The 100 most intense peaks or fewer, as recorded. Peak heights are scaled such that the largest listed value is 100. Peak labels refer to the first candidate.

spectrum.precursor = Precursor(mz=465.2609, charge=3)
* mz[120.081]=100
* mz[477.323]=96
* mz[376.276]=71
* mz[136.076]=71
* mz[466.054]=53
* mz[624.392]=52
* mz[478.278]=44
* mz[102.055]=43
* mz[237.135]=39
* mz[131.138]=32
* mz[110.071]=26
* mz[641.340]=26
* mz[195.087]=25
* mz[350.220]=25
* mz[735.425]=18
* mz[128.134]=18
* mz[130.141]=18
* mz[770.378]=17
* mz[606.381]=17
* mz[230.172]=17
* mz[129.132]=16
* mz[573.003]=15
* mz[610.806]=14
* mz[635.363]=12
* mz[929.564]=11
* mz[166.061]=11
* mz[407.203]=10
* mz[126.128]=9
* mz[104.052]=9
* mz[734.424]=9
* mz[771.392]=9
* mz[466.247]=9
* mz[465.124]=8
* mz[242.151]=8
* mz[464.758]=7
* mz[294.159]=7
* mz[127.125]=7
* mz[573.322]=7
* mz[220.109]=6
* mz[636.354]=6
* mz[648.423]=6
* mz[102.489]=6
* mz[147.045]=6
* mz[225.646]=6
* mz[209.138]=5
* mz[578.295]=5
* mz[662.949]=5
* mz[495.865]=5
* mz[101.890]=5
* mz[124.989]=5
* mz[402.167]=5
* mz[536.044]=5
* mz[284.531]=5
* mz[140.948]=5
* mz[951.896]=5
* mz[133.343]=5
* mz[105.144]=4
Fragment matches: 376.276 is y1 +K[TMT6plex], 477.323 is y2 +T, 624.392 is y3 +F, 237.135 is b2 +VH, 350.220 is b3 +L, 478.278 is b4 +Q, 641.340 is b5 +Y, 770.378 is b6 +E, 606.381 is y3-18, 735.425 is y4-18, 209.138 is a2, 242.151 is int(LQ), 102.055 is E immonium, 110.071 is H immonium, 120.081 is F immonium, 136.076 is Y immonium, 230.172 is tag ion, 126.128 is reporter, 127.125 is reporter, 128.134 is reporter, 129.132 is reporter, 130.141 is reporter, 131.138 is reporter
Assignment: VHLQYEFTK[TMT6plex] [99%]
Mods: a TMT 6/10/11-plex tag on K9; Molecular formula: C63[13C]4H101N14[15N]O17; Calculated monoisotopic mass: 1392.7604 Da; Share of listed intensity explained: 71%; Bonds covered: 7 of 8; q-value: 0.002

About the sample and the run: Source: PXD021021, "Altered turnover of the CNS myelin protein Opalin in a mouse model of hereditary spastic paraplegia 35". The sample material stems from Mus musculus. Recorded for this sample: material: brain myelin; mixed conditions: wild type and FA2H knockout at 6, 13 and 17 months. Enzyme: trypsin. MS/MS acquired on LTQ Orbitrap Velos. Fragment peaks have been charge-reduced to 1+ wherever their charge could be determined.